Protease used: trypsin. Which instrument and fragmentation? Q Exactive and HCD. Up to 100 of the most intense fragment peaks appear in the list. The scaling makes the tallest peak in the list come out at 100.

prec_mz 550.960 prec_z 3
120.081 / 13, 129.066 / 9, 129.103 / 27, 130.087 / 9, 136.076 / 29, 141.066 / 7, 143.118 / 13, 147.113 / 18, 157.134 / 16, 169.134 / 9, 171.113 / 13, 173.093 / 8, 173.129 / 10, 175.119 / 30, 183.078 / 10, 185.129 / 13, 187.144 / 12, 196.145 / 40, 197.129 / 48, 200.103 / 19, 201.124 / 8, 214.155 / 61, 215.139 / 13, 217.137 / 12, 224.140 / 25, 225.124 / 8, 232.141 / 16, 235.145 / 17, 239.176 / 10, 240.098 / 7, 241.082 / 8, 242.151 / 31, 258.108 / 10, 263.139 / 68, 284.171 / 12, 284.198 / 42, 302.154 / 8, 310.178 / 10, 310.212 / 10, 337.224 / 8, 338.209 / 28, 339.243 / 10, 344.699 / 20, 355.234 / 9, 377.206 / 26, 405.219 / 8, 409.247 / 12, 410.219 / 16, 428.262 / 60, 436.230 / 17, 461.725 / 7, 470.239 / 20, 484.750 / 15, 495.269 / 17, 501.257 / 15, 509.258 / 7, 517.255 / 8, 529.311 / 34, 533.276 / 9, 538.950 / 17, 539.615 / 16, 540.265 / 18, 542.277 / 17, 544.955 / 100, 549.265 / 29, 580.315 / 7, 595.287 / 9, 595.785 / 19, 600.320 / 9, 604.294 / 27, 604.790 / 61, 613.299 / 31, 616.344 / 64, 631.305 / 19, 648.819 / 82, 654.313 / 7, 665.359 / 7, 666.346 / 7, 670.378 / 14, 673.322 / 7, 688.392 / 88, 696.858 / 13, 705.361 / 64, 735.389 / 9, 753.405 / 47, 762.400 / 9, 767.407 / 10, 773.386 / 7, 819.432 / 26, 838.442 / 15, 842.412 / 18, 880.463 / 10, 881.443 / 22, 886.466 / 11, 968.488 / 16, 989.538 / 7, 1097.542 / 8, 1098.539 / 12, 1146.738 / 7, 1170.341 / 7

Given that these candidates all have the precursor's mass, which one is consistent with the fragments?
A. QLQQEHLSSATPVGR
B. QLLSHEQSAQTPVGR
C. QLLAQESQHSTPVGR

Option C, QLLAQESQHSTPVGR.

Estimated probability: 99%
Fragment ions: 157.134 int. LA-CO | 169.134 int. PV-CO | 175.119 y1 | 185.129 int. LA | 197.129 int. PV | 200.103 int. AQ | 214.155 a2 | 224.140 b2-H2O | 225.124 b2-NH3 | 232.141 y2 | 240.098 int. QE-H2O | 242.151 b2 | 258.108 int. QE | 337.224 b3-H2O | 338.209 b3-NH3 | 355.234 b3 | 377.206 y7^2 | 409.247 b4-NH3 | 428.262 y4 | 484.750 y9^2 | 509.258 b9-H2O^2 | 529.311 y5 | 540.265 y10-H2O^2 | 544.955 p-H2O^3 | 549.265 y10^2 | 604.294 y11-H2O^2 | 604.790 y11-NH3^2 | 613.299 y11^2 | 616.344 y6 | 648.819 y12^2 | 665.359 b6-H2O | 666.346 b6-NH3 | 705.361 y13^2 | 735.389 y7-H2O | 753.405 y7 | 880.463 b8-H2O | 968.488 y9 | 1097.542 y10